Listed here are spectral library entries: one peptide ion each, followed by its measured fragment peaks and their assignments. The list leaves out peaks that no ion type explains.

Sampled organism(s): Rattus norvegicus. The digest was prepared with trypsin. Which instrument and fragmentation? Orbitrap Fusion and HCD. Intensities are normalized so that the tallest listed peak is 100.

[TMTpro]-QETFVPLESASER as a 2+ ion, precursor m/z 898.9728
120.081 <12> immonium F
158.092 <25> y1-NH3
175.119 <96> y1
183.149 <24> int(PL-CO)
211.144 <26> int(PL)
217.082 <10> int(ES)
305.214 <31> cleaved tag
340.187 <36> int(PLE)
374.167 <11> y3-NH3
405.278 <32> a1
427.219 <14> int(PLES)
433.273 <69> b1
462.231 <16> y4
531.252 <11> y5-H2O
534.320 <11> a2
549.263 <100> y5
562.316 <47> b2
645.353 <14> b3-H2O
663.364 <46> b3
678.306 <15> y6
782.436 <26> a4
792.422 <24> b4-H2O
810.432 <81> b4
871.415 <24> y8-NH3
881.507 <14> a5
888.442 <96> y8
909.500 <77> b5
987.510 <29> y9
1134.577 <19> y10
1235.626 <40> y11
1364.667 <25> y12
Certainty: 0.99

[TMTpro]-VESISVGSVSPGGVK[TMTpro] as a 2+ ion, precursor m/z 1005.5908
305.214 <33> cleaved tag
376.288 <36> a1
404.283 <68> b1
451.320 <75> y1
505.331 <6> a2
533.326 <49> b2
550.389 <13> y2
592.362 <7> a3
602.347 <11> b3-H2O
607.410 <17> y3
620.358 <58> b3
664.432 <15> y4
705.447 <15> a4
715.431 <11> b4-H2O
733.442 <41> b4
761.484 <100> y5
802.462 <25> b5-H2O
820.474 <25> b5
848.516 <35> y6
891.546 <5> a6
901.531 <21> b6-H2O
919.542 <10> b6
976.563 <12> b7
1034.615 <5> y8
1035.603 <5> a8
1045.585 <9> b8-H2O
1063.595 <14> b8
1091.638 <15> y9
1144.653 <9> b9-H2O
1162.663 <5> b9
1231.682 <6> b10-H2O
1249.696 <11> b10
1277.739 <6> y11
Certainty: 0.99